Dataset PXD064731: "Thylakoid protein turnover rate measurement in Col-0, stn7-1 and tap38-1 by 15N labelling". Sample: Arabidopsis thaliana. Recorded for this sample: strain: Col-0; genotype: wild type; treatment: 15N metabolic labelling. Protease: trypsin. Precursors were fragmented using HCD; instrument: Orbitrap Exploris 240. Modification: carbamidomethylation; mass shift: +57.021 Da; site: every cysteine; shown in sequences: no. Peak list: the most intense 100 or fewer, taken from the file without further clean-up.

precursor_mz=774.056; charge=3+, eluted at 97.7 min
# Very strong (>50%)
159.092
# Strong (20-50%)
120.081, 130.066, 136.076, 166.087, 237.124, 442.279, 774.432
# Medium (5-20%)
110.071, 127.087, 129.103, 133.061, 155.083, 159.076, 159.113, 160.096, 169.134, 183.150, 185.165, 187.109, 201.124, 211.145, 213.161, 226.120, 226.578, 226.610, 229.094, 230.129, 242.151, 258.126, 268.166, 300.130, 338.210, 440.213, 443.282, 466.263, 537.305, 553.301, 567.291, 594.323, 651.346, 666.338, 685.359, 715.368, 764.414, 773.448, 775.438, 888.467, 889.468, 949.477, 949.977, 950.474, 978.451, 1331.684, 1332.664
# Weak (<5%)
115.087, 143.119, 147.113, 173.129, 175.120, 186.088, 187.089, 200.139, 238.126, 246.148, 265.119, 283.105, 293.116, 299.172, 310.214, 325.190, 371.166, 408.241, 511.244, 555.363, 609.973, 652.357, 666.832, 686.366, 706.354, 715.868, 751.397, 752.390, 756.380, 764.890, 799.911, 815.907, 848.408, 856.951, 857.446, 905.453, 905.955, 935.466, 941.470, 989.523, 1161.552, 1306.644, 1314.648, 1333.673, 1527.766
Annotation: y(1) +F = 166.087; y(2) +A = 237.124; y(16)^2 = 905.453; b(2) +GP = 155.083; b(3) +L = 268.166; b(5) +EN = 511.244; b(9) = 989.523; b(12) +LDN = 1331.684; b(12)^2 = 666.338; b(14) +PV = 1527.766; b(15)^2 +A = 799.911; b(16)^2 +N = 856.951; b(18)^2 +NA = 949.477; b(12)-NH3 = 1314.648; b(13)-NH3^2 = 706.354; b(16)-NH3^2 = 848.408; a(2) = 127.087; ANN internal = 300.130; ANNA internal = 371.166; LDNP internal = 440.213; PVANNA internal = 567.291; immonium H = 110.071; immonium F = 120.081; immonium W = 159.092; immonium W isotope = 160.096; y(2) isotope = 238.126; b(16)^2 isotope = 857.446; y(16)^2 isotope = 905.955; b(18)^2 isotope = 949.977; b(18)^2 2nd isotope = 950.474
Possible identities: {"GPLENLLDHLDNPVANNAWAF": "99%"}
Modified residues: none; Intensity explained: 41%; Cleavages seen: 11 of 20; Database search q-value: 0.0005; Species: Arabidopsis thaliana; Termini: one end was not made by the enzyme; Stretches of unproven order: G1-P2, E4-N5, L6-H9, L10-N12, P13-V14, N17-A18